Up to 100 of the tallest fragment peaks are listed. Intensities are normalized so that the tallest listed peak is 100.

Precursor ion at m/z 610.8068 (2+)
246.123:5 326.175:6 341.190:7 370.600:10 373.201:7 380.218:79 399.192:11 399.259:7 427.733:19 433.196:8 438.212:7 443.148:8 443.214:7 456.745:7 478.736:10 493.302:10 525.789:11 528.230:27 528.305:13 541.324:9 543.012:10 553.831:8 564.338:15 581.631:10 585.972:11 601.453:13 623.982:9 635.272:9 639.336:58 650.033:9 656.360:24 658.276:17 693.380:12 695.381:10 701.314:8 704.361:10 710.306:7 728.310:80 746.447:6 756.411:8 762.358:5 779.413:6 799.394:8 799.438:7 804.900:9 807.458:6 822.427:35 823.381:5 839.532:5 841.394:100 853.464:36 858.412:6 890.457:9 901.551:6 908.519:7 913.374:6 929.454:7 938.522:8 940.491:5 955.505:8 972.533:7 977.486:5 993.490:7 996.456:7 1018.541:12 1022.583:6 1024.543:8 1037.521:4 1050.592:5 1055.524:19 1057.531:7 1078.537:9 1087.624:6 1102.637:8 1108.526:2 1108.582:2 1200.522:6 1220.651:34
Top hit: SDPVEEAIK[+86.0368]F (90%)
Modified residues: hydroxyisobutyrylation on K9
Theoretical neutral mass: 1219.5972 Da
Precursor error: +1.5 ppm
Share of listed intensity explained: 47%
Cleavages seen: 7 of 9
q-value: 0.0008
Protein's organism: Mus musculus
Precursor neutral mass: 1219.599 Da
Termini: one end was not made by the enzyme
What each peak is: 841.394 is b8+, 728.310 is b7+, 380.218 is y2+, 639.336 is internal PVEEAI, 822.427 is y6+, 528.230 is b5+, 1055.524 is b9+, 564.338 is y4+, 528.305 is internal EAIK[+86.0368], 693.380 is y5+, 1018.541 is y8+, 493.302 is y3+, 710.306 is b7-H2O+, 399.259 is internal AIK[+86.0368], 443.214 is internal EEAI, 823.381 is b8-H2O+, 1037.521 is b9-H2O+

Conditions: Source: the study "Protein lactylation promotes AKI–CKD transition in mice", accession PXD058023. Source species: Mus musculus. The sample: material: kidney. Enzyme used for proteolysis: trypsin. The data come from timsTOF Pro. Charge deconvolution was applied to those fragments whose charge was readable.